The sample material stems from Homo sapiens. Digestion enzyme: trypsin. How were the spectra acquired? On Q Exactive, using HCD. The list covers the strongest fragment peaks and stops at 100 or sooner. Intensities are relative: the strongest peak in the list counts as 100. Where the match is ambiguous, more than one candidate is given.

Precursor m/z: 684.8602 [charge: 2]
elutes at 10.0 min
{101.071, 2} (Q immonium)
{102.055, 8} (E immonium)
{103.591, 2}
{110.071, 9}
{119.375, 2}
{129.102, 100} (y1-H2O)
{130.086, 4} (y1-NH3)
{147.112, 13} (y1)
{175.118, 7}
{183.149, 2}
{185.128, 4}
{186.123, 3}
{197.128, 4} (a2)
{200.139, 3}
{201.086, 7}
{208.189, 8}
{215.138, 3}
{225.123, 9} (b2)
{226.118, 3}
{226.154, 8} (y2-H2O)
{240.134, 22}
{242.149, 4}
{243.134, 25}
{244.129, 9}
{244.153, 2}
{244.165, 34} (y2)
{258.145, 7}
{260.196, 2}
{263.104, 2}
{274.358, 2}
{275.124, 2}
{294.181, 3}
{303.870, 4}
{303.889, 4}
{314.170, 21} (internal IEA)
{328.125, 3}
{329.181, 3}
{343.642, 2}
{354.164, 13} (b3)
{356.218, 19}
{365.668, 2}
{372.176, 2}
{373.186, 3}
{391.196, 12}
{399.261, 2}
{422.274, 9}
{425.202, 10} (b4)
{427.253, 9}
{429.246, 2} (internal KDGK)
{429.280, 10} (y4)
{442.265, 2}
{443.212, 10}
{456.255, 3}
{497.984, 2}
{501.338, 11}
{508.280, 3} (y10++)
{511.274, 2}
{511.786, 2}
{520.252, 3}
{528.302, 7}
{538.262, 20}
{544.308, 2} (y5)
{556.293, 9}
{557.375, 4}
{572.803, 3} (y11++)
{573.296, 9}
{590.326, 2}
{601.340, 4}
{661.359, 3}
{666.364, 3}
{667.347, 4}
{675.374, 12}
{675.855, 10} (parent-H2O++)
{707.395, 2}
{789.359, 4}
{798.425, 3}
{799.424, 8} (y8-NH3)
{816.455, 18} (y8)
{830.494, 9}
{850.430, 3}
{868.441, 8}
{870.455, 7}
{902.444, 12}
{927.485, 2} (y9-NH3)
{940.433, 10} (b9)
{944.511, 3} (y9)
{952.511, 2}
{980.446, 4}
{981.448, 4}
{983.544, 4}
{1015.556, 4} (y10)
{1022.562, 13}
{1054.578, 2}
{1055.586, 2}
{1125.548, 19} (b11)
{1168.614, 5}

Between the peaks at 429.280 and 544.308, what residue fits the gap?
For a gap of 115.028, the match is aspartate (D), with residue mass 115.027.

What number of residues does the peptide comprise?
13 residues.

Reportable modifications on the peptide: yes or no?
Yes, namely cyclisation to pyroglutamate on the N-terminus.

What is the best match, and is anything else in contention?
[-17.0265]-QIEAQGSKDGKPK
P(correct): 99%

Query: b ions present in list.
b2, b3, b4, b9 and b11.

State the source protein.
Peptidyl-prolyl cis-trans isomerase E (PPIE, Q9UNP9), residues 277 to 289.